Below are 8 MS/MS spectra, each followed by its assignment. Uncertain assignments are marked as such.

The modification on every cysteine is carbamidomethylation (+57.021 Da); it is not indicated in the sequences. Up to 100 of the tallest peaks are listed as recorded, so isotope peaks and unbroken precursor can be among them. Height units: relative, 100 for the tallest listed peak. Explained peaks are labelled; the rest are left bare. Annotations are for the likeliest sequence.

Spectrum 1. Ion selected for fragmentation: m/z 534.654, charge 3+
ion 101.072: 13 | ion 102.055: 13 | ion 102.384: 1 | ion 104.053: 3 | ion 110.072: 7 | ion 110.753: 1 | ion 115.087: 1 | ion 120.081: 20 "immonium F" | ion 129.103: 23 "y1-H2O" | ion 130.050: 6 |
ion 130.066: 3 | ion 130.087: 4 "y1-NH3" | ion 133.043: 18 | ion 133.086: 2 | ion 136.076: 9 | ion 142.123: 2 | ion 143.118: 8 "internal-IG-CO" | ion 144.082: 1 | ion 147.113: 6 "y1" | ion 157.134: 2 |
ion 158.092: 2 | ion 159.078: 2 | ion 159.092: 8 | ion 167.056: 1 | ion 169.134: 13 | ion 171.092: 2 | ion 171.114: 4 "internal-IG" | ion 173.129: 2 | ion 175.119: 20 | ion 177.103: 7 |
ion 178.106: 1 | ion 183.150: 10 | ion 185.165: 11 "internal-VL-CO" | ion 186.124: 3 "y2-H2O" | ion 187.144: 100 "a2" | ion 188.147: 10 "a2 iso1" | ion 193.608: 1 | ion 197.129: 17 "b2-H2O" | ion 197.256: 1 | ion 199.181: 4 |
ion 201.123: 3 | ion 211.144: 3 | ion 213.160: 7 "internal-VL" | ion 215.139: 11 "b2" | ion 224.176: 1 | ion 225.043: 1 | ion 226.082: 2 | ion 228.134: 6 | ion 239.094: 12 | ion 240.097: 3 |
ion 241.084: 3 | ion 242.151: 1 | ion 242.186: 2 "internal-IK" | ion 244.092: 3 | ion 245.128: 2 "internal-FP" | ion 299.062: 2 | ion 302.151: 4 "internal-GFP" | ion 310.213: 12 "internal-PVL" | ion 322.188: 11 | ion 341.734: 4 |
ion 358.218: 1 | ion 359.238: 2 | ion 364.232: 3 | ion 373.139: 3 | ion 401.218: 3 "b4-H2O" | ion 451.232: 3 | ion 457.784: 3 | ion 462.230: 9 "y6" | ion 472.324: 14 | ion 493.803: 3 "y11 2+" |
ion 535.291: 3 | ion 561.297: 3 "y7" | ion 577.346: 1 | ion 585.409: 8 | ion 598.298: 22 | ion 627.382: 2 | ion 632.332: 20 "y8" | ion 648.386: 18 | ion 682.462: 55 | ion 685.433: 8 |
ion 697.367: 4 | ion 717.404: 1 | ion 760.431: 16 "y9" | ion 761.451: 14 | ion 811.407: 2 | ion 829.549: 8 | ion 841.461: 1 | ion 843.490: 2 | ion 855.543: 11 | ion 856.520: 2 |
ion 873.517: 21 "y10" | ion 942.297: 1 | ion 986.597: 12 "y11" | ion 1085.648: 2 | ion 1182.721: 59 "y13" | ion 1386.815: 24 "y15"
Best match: TIGFPVLIKAVSGGGGK selected as M+1
Conf.: 0.99

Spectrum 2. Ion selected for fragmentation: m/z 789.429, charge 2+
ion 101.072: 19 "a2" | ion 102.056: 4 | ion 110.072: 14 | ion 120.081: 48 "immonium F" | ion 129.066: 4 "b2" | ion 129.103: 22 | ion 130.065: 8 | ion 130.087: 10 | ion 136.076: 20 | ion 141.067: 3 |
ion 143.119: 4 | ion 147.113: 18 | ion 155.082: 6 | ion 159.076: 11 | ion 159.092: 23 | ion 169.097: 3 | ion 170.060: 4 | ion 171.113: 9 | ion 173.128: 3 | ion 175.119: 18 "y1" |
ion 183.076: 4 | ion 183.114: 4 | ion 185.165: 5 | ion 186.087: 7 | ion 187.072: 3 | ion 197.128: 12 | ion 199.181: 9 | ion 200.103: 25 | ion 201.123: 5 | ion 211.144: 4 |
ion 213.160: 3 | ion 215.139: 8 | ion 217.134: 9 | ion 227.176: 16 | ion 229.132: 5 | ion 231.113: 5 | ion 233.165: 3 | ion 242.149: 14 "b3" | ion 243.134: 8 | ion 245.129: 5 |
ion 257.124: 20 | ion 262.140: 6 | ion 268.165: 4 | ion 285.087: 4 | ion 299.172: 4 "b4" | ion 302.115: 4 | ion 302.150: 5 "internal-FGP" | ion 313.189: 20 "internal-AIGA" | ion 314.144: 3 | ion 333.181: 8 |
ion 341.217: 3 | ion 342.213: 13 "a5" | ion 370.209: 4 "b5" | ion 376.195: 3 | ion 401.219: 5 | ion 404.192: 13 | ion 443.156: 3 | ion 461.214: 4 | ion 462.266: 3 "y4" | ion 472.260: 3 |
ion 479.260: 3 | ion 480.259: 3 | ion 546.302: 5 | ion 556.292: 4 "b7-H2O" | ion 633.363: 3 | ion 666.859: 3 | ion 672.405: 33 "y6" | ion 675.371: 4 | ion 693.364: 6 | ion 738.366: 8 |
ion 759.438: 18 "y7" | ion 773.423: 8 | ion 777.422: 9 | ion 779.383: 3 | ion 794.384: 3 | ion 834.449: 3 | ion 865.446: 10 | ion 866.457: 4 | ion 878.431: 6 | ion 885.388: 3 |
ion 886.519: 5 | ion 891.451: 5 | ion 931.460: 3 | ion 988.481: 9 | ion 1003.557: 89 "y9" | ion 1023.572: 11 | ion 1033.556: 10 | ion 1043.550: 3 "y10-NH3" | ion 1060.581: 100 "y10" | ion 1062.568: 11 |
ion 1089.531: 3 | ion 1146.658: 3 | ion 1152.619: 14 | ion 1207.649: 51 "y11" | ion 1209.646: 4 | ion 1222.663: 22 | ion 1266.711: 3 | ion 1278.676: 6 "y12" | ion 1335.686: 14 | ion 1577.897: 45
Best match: GAIGAFGPFSPLSSLR selected as M+1
Conf.: 0.99

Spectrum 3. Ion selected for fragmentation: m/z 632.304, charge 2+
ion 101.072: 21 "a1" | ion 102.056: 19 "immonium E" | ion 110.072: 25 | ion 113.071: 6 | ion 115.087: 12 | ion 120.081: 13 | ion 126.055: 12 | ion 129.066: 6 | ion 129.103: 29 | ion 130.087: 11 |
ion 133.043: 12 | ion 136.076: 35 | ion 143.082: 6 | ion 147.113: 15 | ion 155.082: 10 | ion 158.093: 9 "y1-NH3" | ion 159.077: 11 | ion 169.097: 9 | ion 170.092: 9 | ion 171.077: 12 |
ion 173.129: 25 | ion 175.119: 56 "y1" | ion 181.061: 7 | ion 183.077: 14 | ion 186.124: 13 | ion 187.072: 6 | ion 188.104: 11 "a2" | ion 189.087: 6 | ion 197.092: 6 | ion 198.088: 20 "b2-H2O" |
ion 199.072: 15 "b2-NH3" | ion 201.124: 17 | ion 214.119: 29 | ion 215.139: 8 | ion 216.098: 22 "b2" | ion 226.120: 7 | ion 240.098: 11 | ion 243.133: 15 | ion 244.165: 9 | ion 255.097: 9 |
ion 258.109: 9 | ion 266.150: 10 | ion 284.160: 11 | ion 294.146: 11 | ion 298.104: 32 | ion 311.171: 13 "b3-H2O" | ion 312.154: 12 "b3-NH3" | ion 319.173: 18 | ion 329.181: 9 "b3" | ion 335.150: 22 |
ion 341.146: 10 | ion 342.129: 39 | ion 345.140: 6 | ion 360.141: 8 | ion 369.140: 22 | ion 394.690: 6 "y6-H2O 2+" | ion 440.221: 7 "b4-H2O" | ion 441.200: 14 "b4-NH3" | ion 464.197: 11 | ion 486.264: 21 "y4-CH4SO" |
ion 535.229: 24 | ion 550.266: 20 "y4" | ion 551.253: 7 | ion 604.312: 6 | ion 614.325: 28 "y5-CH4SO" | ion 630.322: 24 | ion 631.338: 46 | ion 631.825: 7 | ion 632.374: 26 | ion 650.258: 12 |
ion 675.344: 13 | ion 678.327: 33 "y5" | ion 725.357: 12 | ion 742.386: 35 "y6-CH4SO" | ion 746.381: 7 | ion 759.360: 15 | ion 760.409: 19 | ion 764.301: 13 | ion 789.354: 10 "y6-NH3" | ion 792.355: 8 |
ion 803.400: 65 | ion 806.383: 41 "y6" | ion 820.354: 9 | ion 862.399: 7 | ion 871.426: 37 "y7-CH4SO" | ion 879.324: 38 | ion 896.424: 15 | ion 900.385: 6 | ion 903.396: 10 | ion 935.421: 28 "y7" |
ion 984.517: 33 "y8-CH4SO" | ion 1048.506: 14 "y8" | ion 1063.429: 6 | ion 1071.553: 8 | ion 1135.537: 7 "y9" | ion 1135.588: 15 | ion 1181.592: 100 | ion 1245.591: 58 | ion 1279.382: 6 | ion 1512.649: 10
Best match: QSLEQQS[+27.9949]LM[+15.9949]R
Conf.: 0.90

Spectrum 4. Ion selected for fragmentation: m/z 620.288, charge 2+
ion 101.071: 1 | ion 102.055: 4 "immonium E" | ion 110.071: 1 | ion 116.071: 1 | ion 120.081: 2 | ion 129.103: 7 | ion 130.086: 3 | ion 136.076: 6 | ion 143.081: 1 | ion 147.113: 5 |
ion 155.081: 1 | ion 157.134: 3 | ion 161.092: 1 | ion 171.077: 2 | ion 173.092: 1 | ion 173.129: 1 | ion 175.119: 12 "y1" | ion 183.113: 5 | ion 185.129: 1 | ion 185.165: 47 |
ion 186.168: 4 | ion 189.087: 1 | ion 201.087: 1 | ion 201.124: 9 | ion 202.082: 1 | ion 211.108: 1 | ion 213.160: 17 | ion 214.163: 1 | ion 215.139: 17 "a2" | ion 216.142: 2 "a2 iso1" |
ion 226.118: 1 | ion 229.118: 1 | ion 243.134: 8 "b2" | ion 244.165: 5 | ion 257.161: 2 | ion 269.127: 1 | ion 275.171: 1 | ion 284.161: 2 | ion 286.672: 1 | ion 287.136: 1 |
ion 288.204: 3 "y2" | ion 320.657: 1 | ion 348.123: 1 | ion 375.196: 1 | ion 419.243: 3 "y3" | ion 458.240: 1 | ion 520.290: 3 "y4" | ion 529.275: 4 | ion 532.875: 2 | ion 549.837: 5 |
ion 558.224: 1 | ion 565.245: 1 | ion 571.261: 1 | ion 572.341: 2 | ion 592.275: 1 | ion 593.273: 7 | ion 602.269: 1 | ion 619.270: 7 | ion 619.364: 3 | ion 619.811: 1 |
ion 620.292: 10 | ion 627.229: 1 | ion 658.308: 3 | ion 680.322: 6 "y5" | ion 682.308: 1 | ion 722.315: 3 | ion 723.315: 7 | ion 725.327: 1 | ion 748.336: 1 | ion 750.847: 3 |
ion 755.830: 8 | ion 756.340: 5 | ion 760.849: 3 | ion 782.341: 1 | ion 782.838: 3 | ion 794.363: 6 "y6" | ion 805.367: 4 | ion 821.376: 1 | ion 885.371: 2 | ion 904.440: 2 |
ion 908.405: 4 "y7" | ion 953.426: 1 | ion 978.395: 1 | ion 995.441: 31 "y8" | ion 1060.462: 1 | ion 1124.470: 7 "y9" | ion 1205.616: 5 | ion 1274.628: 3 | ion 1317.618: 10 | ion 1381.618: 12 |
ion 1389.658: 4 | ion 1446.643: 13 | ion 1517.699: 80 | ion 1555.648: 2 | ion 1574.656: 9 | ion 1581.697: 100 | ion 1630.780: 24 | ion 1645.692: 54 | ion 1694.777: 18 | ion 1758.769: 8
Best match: IESNNCTMLR selected as M+2
Conf.: 0.99

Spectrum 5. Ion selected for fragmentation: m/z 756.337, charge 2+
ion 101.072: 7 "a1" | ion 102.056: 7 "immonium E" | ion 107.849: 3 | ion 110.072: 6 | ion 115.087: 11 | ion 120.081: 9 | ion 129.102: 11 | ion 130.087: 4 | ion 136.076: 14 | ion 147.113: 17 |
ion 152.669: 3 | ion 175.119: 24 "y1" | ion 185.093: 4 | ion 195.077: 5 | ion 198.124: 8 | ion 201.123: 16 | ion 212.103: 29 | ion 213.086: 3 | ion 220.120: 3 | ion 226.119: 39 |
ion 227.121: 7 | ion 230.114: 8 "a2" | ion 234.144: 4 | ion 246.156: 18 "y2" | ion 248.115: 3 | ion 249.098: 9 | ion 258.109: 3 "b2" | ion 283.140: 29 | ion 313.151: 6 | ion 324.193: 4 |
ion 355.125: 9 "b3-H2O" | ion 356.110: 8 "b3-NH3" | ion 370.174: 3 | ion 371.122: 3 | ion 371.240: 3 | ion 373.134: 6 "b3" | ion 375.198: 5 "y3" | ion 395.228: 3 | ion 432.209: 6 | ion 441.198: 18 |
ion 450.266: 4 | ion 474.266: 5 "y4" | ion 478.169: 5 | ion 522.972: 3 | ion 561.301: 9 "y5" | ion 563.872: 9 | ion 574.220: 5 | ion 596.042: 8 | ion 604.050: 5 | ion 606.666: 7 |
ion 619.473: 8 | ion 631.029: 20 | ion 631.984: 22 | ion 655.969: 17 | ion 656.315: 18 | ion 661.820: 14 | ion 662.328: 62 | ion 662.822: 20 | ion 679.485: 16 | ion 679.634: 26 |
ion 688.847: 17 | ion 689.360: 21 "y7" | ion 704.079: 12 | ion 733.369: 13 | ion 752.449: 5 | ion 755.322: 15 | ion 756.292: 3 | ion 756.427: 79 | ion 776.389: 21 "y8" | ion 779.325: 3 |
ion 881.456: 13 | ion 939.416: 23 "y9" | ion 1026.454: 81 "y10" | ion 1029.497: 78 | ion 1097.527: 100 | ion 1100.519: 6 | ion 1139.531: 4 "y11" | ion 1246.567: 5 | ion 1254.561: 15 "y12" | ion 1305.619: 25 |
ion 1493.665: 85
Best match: QEDISM[+31.9898]SGASVEAR
Conf.: 0.90

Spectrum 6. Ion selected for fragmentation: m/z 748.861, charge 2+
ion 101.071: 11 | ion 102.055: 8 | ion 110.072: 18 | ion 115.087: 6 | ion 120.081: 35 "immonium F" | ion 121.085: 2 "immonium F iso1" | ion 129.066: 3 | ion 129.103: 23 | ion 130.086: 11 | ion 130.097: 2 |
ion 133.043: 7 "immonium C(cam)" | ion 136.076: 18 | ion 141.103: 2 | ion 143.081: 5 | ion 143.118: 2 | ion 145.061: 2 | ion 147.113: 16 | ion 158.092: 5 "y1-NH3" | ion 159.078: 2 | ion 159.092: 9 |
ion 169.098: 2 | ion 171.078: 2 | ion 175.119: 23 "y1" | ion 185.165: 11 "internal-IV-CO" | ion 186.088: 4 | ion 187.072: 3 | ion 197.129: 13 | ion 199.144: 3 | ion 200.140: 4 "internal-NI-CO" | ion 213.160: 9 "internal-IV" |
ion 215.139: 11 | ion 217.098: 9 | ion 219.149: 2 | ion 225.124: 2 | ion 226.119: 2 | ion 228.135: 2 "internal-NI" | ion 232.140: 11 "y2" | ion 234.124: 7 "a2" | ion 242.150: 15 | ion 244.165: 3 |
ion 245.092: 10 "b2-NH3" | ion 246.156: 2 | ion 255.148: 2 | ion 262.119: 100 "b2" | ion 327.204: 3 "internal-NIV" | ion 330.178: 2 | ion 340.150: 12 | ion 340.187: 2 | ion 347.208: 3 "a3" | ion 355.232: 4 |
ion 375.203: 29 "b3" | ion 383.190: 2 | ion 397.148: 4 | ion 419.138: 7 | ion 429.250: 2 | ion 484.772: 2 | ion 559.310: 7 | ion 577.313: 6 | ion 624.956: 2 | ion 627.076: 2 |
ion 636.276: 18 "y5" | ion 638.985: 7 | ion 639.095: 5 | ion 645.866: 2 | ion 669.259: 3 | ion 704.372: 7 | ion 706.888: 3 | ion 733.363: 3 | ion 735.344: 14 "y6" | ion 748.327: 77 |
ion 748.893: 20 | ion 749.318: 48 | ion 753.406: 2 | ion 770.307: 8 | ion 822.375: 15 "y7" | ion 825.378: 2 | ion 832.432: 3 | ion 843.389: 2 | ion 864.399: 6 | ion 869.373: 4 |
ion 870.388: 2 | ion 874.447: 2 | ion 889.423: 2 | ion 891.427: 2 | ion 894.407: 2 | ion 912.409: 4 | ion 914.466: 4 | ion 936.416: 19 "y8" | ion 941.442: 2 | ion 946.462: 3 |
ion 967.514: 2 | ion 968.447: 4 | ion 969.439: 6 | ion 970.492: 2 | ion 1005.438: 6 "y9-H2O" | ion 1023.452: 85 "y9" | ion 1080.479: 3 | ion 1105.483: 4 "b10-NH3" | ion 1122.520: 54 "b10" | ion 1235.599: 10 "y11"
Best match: FNIVSNSVTCE[+14.0157]GR
Conf.: 0.60
Runners-up: other [0.40]

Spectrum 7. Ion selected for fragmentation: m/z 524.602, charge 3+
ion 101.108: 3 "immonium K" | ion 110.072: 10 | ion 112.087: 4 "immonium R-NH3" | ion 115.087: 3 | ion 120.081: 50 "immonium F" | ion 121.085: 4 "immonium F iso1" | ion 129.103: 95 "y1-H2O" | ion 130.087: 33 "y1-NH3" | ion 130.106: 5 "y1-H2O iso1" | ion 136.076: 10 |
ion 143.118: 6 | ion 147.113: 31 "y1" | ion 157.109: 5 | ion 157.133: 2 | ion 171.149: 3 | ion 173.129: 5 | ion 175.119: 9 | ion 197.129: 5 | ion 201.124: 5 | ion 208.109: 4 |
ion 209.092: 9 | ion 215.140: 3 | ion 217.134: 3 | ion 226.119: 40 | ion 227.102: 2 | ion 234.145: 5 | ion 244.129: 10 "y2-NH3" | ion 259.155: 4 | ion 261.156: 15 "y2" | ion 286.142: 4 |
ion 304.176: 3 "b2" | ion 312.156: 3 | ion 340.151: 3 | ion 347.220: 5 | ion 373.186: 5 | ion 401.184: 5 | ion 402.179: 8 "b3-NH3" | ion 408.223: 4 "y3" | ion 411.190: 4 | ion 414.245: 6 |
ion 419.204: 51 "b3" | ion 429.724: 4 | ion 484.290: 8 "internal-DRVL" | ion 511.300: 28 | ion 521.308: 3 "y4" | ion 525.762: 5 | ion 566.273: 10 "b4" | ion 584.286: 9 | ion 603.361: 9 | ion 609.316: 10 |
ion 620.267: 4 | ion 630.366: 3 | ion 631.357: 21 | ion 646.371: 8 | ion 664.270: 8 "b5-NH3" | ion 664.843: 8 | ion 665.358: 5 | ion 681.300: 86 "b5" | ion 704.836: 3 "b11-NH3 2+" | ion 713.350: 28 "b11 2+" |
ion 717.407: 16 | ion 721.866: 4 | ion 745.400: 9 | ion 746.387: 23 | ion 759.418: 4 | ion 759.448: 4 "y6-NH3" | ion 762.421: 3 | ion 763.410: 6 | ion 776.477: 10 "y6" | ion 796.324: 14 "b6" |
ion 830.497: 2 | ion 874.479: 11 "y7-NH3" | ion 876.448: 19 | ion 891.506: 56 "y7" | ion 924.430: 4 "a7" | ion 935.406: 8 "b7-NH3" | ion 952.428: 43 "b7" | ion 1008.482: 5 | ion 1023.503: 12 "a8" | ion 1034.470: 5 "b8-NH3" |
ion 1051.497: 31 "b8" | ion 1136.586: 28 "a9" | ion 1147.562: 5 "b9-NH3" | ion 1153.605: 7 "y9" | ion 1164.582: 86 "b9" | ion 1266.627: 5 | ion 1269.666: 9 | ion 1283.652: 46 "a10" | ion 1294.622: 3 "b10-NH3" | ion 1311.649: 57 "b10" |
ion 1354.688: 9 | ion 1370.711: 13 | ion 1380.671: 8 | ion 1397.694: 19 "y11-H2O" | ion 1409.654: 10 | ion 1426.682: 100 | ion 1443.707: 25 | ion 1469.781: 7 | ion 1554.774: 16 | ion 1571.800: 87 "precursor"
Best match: RFDFN[+0.9840]DRVLFNK
Conf.: 0.99

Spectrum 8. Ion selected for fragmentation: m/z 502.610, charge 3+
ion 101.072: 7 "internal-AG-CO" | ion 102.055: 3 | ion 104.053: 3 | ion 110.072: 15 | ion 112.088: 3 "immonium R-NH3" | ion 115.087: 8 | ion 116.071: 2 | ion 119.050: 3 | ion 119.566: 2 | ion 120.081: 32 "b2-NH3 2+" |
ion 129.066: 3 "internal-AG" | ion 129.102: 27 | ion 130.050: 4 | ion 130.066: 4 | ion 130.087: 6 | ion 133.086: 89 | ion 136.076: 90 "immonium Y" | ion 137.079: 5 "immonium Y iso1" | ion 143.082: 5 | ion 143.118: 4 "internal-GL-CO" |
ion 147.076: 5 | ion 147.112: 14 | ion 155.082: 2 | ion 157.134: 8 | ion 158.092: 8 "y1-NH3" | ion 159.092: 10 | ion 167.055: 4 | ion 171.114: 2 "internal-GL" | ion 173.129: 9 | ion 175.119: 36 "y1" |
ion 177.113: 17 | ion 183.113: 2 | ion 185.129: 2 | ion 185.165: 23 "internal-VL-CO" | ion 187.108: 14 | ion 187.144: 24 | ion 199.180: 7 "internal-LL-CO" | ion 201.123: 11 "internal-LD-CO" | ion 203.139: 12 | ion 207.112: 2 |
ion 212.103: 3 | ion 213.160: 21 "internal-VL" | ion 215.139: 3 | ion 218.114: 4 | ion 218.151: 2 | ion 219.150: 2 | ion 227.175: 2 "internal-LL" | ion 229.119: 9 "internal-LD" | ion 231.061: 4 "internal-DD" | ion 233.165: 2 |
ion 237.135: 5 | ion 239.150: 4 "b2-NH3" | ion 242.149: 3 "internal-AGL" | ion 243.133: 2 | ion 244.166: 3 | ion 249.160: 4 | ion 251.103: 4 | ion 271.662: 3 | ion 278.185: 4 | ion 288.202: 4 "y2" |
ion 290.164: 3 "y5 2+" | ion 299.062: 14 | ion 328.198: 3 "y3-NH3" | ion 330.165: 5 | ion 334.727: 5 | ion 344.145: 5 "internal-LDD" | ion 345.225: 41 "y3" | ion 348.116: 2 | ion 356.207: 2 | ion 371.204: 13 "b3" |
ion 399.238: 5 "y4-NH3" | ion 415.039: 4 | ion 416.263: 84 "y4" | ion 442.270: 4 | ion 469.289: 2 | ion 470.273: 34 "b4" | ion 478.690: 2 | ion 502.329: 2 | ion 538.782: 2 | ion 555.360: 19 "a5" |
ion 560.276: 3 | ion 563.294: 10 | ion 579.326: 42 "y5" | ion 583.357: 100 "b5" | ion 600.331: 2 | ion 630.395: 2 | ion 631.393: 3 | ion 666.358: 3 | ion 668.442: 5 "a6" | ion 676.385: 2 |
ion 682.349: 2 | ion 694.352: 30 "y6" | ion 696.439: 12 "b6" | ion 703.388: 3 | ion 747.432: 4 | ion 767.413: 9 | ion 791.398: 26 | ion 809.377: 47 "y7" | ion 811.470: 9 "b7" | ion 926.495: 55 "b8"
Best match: VRDVLLDDYAGLR selected as M+1
Conf.: 0.99

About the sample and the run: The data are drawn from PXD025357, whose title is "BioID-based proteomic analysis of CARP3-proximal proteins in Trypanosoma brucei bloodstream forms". This sample is of Trypanosoma brucei origin. Enzyme: trypsin. Instrument | Q Exactive. Note that fragments of known charge are reported as if singly charged.